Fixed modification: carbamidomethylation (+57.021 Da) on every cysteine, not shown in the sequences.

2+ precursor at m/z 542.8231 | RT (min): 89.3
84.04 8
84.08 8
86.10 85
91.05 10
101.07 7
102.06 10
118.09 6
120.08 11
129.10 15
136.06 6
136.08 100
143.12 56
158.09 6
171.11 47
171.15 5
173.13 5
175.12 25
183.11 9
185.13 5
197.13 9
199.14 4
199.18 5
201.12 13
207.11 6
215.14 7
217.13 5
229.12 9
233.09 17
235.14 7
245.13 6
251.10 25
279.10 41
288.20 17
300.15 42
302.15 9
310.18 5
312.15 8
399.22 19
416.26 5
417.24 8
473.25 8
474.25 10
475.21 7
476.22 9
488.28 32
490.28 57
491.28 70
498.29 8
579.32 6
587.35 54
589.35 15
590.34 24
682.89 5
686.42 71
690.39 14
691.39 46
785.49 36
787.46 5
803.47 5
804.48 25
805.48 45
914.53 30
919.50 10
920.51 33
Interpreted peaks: [(84.04, "imm E-H2O"), (86.10, "imm L/I"), (102.06, "imm E"), (143.12, "a2"), (158.09, "y1-NH3"), (171.11, "b2"), (171.15, "internal VV-CO"), (175.12, "y1"), (199.14, "internal VV"), (201.12, "internal EV-CO"), (229.12, "internal EV"), (288.20, "y2"), (300.15, "b3"), (399.22, "b4"), (417.24, "y3"), (488.28, "y4"), (498.29, "b5"), (587.35, "y5"), (686.42, "y6"), (785.49, "y7"), (914.53, "y8")]
Candidate: GIEVVVAELR
Chance of being right: 99%
Formula: C48H85N13O15
Calculated monoisotopic mass: 1083.6288 Da
Measured neutral mass: 1083.632 Da

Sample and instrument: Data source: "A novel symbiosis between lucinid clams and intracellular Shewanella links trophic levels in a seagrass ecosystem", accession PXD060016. Sample details: organism: Loripes orbiculatus with symbionts (Candidatus Thiodiazotropha taylori, Shewanella sp.); material: gill tissue; setting: intertidal seagrass sediment. Proteins were subjected to digestion with trypsin. Fragmentation: HCD; instrument: Q Exactive HF.